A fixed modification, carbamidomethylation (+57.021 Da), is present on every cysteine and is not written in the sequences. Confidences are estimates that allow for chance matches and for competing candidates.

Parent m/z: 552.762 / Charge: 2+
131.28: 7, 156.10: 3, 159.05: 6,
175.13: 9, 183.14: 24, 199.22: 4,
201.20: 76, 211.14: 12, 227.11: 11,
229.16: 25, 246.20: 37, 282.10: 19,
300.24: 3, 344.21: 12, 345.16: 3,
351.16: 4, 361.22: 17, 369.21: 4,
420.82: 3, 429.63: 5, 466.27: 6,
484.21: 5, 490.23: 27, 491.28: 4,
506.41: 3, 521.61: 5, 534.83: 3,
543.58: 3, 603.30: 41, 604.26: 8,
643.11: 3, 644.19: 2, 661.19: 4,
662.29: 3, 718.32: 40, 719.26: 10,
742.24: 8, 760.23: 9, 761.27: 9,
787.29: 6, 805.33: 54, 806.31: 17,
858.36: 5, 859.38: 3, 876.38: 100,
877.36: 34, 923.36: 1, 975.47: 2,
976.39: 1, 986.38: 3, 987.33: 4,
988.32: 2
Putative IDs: {"EVASDLEDAR": "very high, 99%"}
Modified residues: none
Elemental formula: C44H73N13O20
Explained intensity: 80%
Cleavages seen: 9 of 9
Species: Danio rerio
Order not fixed by the main ion series: none
Marked peaks: [(175.13, "y1+"), (201.20, "a2+"), (211.14, "b2-H2O+"), (229.16, "b2+"), (246.20, "y2+"), (282.10, "b3-H2O+"), (300.24, "b3+"), (344.21, "y3-NH3+"), (361.22, "y3+"), (369.21, "b4-H2O+"), (484.21, "b5-H2O+"), (490.23, "y4+"), (491.28, "y4+ isotope"), (603.30, "y5+"), (604.26, "y5+ isotope"), (718.32, "y6+"), (719.26, "y6+ isotope"), (787.29, "y7-H2O+"), (805.33, "y7+"), (806.31, "y7+ isotope"), (858.36, "y8-H2O+"), (876.38, "y8+"), (877.36, "y8+ isotope"), (975.47, "y9+"), (976.39, "y9+ isotope")]

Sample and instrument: Sample organism: Danio rerio. Peptides were produced with trypsin as the protease. Fragmentation was carried out by HCD, with LTQ Orbitrap as the instrument. Fragment masses are of low resolution, good to about 0.5 m/z.